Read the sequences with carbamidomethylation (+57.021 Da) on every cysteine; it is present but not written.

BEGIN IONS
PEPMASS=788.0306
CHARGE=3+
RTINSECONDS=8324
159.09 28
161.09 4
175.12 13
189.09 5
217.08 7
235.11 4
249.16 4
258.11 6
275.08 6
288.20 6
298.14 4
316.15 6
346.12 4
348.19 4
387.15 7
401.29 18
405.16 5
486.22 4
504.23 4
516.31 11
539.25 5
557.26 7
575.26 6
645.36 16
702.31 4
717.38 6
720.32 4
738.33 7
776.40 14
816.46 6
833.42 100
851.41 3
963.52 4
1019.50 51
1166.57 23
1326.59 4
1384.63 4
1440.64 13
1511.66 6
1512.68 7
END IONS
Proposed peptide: STSEVAYLAGGCFWGMEDLLR
Assignment confidence: confident
Modified residues: only the fixed ones
Calculated mass: 2361.0770 Da
Matched intensity: 89%
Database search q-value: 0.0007
Taxon: Bdellovibrio bacteriovorus
Measured neutral mass: 2361.070 Da
Termini: one end was not made by the enzyme
Fragment annotation:
- y7, 833.42
- y8, 1019.50
- Imm-W, 159.09
- y9, 1166.57
- y3, 401.29
- y5, 645.36
- y6, 776.40
- y1, 175.12
- y12, 1440.64
- y4, 516.31
- int. SE, 217.08
- b4-H2O, 387.15
- b6-H2O, 557.26
- b7, 738.33
- int. GGC, 275.08
- y2, 288.20
- b6, 575.26
- int. SEV, 316.15
- b3-H2O, 258.11
- b2, 189.09
- b4, 405.16
- y10, 1326.59
- b5-H2O, 486.22
- int. AGGC, 346.12
- b7-H2O, 720.32
- b5, 504.23
- int. AYL, 348.19
- int. AY, 235.11
- a2, 161.09
- int. SEV-H2O, 298.14
- b8, 851.41

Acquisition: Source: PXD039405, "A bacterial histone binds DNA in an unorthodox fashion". Digested with trypsin. Ions fragmented via HCD.